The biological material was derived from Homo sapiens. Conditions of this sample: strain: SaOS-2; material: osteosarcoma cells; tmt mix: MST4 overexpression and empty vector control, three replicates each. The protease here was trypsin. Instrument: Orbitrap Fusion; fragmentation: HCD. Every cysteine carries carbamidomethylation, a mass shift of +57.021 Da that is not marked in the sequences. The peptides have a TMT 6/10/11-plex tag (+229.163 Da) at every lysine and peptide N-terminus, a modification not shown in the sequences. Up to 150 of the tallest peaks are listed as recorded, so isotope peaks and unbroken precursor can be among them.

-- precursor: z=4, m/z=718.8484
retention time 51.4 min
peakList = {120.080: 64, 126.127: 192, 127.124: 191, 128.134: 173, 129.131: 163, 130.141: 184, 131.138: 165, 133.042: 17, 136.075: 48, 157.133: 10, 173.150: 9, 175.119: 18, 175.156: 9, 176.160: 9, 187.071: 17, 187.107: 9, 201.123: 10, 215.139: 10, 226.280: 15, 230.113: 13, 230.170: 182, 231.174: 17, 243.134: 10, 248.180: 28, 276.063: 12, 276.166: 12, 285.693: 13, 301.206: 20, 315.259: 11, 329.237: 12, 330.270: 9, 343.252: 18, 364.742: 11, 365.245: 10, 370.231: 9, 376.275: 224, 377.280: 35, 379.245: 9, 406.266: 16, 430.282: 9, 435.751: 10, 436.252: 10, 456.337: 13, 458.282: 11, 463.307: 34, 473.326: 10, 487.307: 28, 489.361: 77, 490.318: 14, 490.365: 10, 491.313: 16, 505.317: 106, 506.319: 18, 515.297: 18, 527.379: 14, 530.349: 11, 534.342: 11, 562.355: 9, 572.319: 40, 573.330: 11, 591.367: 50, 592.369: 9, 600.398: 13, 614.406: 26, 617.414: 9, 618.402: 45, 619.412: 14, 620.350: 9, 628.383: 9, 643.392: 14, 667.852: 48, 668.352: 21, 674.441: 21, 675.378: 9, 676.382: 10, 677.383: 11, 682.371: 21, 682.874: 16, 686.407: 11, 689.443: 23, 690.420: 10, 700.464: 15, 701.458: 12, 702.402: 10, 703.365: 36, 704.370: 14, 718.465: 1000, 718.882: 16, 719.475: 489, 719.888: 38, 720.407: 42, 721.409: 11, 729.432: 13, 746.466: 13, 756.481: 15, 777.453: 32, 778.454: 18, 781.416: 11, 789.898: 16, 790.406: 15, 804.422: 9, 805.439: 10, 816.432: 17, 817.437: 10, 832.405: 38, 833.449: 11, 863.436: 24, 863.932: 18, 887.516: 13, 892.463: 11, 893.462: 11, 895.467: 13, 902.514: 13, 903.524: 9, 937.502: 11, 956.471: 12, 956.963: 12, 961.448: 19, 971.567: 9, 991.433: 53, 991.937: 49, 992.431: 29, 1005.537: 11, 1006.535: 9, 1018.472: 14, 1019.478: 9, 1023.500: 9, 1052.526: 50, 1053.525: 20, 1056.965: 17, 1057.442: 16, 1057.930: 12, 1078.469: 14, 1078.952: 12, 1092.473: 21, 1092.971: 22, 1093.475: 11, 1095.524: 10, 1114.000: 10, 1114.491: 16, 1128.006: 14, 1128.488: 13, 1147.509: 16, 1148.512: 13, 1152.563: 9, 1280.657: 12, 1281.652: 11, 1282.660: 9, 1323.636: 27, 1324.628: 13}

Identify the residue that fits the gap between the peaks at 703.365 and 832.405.
The match is glutamate (E): gap 129.040, residue mass 129.043.

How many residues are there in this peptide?
22 amino acid residues.

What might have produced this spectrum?
VGEGMEEGEFSEAREDMAALEK - high, 99%

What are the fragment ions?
{"120.08": "immonium F", "126.13": "reporter ion", "127.12": "reporter ion", "128.13": "reporter ion", "129.13": "reporter ion", "130.14": "reporter ion", "131.14": "reporter ion", "230.17": "intact tag", "231.17": "intact tag isotope", "329.24": "b1+", "376.28": "y1+", "377.28": "y1+ isotope", "487.31": "a3+", "505.32": "y2+", "506.32": "y2+ isotope", "515.30": "b3+", "572.32": "b4+", "600.40": "y3-H2O+", "618.40": "y3+", "689.44": "y4+", "703.37": "b5+", "704.37": "b5+ isotope", "789.90": "y12++", "790.41": "y12++ isotope", "832.41": "b6+", "863.44": "y13++", "863.93": "y13++ isotope", "956.47": "y15++", "961.45": "b7+", "991.43": "b16++", "991.94": "b16++ isotope", "992.43": "b16++ 2nd isotope", "1018.47": "b8+", "1019.48": "b8+ isotope", "1056.97": "b17++", "1092.47": "b18++", "1092.97": "b18++ isotope", "1093.48": "b18++ 2nd isotope", "1128.01": "b19++", "1147.51": "b9+", "1148.51": "b9+ isotope"}

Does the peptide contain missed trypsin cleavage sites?
It contains 1, located after R14.

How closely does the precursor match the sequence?
The theoretical value, m/z 718.8491, yields a relative error of -0.9 ppm.